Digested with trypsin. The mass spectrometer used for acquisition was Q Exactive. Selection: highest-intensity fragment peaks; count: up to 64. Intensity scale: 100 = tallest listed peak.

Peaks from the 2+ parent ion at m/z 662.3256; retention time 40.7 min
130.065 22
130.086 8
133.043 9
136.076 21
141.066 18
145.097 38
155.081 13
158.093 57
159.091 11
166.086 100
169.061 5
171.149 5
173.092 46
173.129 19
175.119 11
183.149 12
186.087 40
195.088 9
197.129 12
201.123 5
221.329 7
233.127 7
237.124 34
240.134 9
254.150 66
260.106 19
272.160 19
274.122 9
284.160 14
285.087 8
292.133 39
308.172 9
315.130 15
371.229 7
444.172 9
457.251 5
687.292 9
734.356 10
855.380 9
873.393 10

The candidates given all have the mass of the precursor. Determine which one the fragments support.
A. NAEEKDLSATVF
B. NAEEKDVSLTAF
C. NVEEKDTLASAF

Best fit: B
b and y ions matched in the spectrum: 5 for A, 7 for B and 2 for C.

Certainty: 99%
Matched peaks:
| m/z | ion |
|---|---|
| 166.086 | y(1) |
| 158.093 | a(2) |
| 186.087 | b(2) |
| 237.124 | y(2) |
| 315.130 | b(3) |
| 873.393 | b(8) |
| 444.172 | b(4) |
| 687.292 | b(6) |
| 855.380 | b(8)-H2O |
| 169.061 | b(2)-NH3 |